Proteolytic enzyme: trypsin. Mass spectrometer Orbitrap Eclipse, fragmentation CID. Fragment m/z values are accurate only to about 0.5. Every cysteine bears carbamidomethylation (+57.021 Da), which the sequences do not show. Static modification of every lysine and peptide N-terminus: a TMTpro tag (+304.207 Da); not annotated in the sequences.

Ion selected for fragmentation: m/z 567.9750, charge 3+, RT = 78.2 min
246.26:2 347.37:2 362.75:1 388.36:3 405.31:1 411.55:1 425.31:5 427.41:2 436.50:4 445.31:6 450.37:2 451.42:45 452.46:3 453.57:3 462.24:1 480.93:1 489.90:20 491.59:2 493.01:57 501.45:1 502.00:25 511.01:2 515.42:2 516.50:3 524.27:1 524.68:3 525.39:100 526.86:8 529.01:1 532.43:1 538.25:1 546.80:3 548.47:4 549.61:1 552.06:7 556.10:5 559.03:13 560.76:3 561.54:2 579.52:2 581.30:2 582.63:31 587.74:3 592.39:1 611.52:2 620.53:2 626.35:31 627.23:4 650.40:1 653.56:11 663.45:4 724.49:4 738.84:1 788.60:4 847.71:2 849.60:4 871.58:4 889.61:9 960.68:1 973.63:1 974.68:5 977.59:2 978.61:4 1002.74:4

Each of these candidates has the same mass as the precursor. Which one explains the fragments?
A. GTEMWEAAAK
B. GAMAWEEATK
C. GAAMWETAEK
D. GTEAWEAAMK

Final answer: D, GTEAWEAAMK. Ion types: b and y; matched: 5 for A, 2 for B, 1 for C and 12 for D.

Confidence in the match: firm
Identified fragments: 451.42: y1; 582.63: y2; 653.56: y3; 724.49: y4; 427.41: y5^2; 556.10: y7^2; 663.45: b4; 849.60: b5; 425.31: b5^2; 978.61: b6; 489.90: b6^2; 525.39: b7^2; 626.35: b9^2; 445.31: b2-18; 516.50: b7-18^2; 452.46: y1 isotope